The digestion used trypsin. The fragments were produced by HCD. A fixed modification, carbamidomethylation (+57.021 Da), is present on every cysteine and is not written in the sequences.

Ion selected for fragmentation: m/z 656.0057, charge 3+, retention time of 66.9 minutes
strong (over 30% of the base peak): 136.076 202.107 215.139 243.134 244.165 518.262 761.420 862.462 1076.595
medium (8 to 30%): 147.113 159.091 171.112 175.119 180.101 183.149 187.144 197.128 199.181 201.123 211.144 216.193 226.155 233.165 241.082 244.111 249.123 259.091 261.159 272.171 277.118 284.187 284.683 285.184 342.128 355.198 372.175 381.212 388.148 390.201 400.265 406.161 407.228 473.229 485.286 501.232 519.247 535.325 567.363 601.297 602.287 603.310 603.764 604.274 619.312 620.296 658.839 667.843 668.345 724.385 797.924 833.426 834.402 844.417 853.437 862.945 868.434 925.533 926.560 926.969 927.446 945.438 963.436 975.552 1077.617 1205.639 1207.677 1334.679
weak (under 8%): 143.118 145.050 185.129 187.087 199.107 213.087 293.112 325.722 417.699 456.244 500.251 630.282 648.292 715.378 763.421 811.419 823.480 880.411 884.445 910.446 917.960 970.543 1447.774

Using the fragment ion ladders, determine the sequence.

The 3+ precursor at m/z 656.0057 corresponds to a neutral mass of 1964.995 Da.

y ladder as read from the C-terminus, with water plus a proton (19.018) as the base:
y1 147.113: +128.095 = K
y2 244.165: +97.052 = P
y3 407.228: +163.063 = Y
y4 535.325: +128.097 = K
y6 761.420: +226.095 = possibly E + P
y7 862.462: +101.042 = T
y8 975.552: +113.090 = L/I
y9 1076.595: +101.043 = T
y10 1205.639: +129.044 = E
y11 1334.679: +129.040 = E
y12 1447.774: +113.095 = L/I
Final y -> MH+: 518.23 = an unresolved gap

b series | from N-terminus | start H+ (1.007):
b2 243.134: +242.127 = possibly E + L/I, or K + N
b3 372.175: +129.041 = E
b4 519.247: +147.072 = F

Result: {242.127}EFLEETLT{226.095}KYPK, incomplete where a mass is shown. Leu and Ile weigh the same, so both are written L.

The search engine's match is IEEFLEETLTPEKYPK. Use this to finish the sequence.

- IE: calculated 242.127, observed 242.127
- PE: calculated 226.095, observed 226.095
Calculated mass 1964.998 Da; observed 1964.995 Da.

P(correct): 0.99
Explained peaks:
- 147.113: y1
- 244.165: y2
- 407.228: y3
- 535.325: y4
- 761.420: y6
- 381.212: y6 2+
- 862.462: y7
- 975.552: y8
- 1076.595: y9
- 1205.639: y10
- 1334.679: y11
- 667.843: y11 2+
- 1447.774: y12
- 724.385: y12 2+
- 797.924: y13 2+
- 926.969: y15 2+
- 243.134: b2
- 372.175: b3
- 519.247: b4
- 910.446: b15 2+
- 226.155: y2-H2O
- 390.201: y3-NH3
- 658.839: y11-H2O 2+
- 715.378: y12-H2O 2+
- 853.437: y14-H2O 2+
- 917.960: y15-H2O 2+
- 501.232: b4-H2O
- 215.139: a2
- 171.112: internal TP-CO
- 199.107: internal TP
- 233.165: internal FL-CO
- 241.082: internal EE-H2O
- 249.123: internal EF-CO
- 259.091: internal EE
- 261.159: internal FL
- 277.118: internal EF
- 355.198: internal PEK
- 388.148: internal EEF-H2O
- 406.161: internal EEF
- 456.244: internal TPEK
- 518.262: internal PEKY
- 136.076: imm Y
- 668.345: y11 2+ 13C